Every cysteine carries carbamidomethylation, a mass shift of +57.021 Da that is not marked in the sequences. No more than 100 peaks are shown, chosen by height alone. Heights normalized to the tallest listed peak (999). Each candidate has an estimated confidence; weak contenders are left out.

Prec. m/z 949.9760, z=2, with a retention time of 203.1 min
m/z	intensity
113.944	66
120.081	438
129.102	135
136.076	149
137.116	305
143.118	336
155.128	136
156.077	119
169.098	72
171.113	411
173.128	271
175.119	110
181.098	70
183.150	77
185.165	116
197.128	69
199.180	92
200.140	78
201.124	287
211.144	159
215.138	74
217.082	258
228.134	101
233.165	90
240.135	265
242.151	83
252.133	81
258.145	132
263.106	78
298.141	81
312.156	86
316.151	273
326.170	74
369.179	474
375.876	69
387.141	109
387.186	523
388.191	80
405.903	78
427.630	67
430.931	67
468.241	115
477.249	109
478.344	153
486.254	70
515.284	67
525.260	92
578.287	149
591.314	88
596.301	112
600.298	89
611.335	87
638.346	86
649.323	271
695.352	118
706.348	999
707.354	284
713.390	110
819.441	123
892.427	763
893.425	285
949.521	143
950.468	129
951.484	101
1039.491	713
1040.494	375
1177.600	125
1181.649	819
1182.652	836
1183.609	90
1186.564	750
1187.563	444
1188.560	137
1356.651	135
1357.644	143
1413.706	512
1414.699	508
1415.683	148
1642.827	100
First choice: AVSEVGGLFFWGATNTSR
Probability correct: 0.99
Modifications: none
Formula: C86H127N23O26
Monoisotopic mass: 1897.9323 Da
From protein: Protein RCC2 (RCC2, Q9P258)
Position in protein: 398-415
Precursor neutral mass: 1897.937 Da
What each peak is: 706.348 = y_7, 892.427 = y_8, 1186.564 = y_10, 1039.491 = y_9, 387.186 = b_4, 1413.706 = y_13, 1414.699 = y_13 M+1, 369.179 = b_4-H2O, 1187.563 = y_10 M+1, 120.081 = F immonium, 171.113 = b_2, 1040.494 = y_9 M+1, 143.118 = a_2, 893.425 = y_8 M+1, 707.354 = y_7 M+1, 316.151 = internal VSE, 649.323 = y_6, 240.135 = b_3-H2O, 217.082 = internal SE, 578.287 = y_5, 1357.644 = y_12 M+1, 1188.560 = y_10 M+2, 1356.651 = y_12, 258.145 = b_3, 468.241 = b_5-H2O, 175.119 = y_1, 713.390 = b_8, 477.249 = y_4, 228.134 = internal GGL, 525.260 = b_6-H2O, 600.298 = b_7, 298.141 = internal VSE-H2O, 388.191 = b_4 M+1, 486.254 = b_5

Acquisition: The sample analysed here came from Homo sapiens. Experimental condition: material: formalin-fixed paraffin-embedded tumor tissue; clinical group: diffuse large B-cell lymphoma; mixed: patient tumor and super-SILAC cell line standard; extract: tryptic peptides, strong anion exchange fractionation. Precursors were fragmented using HCD.